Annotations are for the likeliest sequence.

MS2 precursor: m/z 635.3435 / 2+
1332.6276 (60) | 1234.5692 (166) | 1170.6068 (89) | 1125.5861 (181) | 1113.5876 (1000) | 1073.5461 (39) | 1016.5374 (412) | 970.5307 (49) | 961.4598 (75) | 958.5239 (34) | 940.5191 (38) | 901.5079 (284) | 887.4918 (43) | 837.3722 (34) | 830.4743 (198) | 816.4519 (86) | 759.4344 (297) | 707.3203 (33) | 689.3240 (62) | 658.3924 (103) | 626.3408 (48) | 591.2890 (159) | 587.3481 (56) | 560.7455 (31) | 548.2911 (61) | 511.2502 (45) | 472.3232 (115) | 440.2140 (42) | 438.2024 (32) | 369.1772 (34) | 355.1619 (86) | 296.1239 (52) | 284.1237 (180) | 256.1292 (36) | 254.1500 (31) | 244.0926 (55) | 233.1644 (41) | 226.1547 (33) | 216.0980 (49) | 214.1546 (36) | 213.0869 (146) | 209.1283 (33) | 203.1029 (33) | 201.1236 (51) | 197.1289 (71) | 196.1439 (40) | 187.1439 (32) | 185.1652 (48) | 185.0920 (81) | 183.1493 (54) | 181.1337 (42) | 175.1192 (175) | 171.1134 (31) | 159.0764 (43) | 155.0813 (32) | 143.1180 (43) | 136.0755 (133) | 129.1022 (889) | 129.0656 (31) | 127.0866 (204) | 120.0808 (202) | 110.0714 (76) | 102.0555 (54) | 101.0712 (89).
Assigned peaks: y1 175.1192, y4 472.3232, y5 587.3481, y6 658.3924, y7 759.4344, y8 830.4743, y9 901.5079, y10 1016.5374, y11 1113.5876, b2 254.1500, b3 369.1772, b4 440.2140, b5 511.2502, y11-18^2 548.2911, a1 129.1022, a2 226.1547, prec-18^2 626.3408, internal PD-28 185.0920, internal PD 213.0869, internal PDA 284.1237, internal PDAA 355.1619
Hits:
- (+57.02)-VPDAATADALIR - 0.70

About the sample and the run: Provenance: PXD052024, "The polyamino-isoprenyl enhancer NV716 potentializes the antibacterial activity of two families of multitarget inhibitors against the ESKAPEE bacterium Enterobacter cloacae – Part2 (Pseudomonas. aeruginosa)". The sample was sourced from Pseudomonas aeruginosa BWHPSA046. Recorded for this sample: strain: PAO1; material: total cell lysate; extract: streptavidin enrichment of desthiobiotin-clicked proteins. The peptides come from proteins digested with trypsin. Data acquired on Q Exactive Plus. The peak lists were processed by MaxQuant, which moves fragments of known charge to their 1+ m/z.